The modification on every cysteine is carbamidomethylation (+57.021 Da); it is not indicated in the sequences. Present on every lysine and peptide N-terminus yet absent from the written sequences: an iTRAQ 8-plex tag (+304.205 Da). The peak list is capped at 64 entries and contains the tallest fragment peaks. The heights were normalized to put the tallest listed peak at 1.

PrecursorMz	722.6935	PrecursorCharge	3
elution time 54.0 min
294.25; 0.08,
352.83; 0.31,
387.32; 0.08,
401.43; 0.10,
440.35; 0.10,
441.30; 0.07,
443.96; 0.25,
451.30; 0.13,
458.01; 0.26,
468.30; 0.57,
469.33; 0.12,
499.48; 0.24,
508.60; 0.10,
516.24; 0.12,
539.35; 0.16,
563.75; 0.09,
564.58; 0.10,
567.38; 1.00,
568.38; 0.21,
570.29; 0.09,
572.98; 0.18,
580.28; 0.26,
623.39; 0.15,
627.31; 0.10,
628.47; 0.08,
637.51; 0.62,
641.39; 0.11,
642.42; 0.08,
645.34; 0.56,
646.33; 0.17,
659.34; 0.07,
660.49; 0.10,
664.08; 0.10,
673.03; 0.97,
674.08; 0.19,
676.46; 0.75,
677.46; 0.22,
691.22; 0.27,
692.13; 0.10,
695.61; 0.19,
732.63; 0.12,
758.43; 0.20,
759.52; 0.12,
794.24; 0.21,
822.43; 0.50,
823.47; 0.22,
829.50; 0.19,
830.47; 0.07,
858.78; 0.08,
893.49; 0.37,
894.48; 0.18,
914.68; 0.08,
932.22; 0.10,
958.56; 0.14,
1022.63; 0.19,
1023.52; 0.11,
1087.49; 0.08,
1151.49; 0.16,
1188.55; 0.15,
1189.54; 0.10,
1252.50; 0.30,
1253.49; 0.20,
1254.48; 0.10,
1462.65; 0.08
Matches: {"YVHPLTEEAIEEM(+15.99)ER": 0.99}
Modified residues: oxidation on M13
Precursor mass error: -1.4 ppm
Share of listed intensity explained: 65%
Cleavages seen: 12 of 14
Precursor neutral mass: 2165.059 Da
Ions assigned: b3++ at 352.83, b4++ at 401.43, a1 at 440.35, y3 at 451.30, b5++ at 458.01, b1 at 468.30, b1 isotope at 469.33, b6++ at 508.60, a2 at 539.35, b2 at 567.38, b2 isotope at 568.38, b7++ at 572.98, y4 at 580.28, b8++ at 637.51, b9-H2O++ at 664.08, b9++ at 673.03, a3 at 676.46, b11++ at 794.24, y6 at 822.43, y6 isotope at 823.47, b12++ at 858.78, y7 at 893.49, y7 isotope at 894.48, b5 at 914.68, b13++ at 932.22, y8 at 1022.63, y8 isotope at 1023.52, y9 at 1151.49, y10 at 1252.50, y10 isotope at 1253.49, y12 at 1462.65

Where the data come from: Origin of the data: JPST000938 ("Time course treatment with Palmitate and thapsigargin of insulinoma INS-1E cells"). The sample was sourced from Rattus rattus. Enzyme: trypsin. Acquisition: CID on LTQ Orbitrap Velos. Fragments were measured at unit resolution, so match them within 0.5 m/z.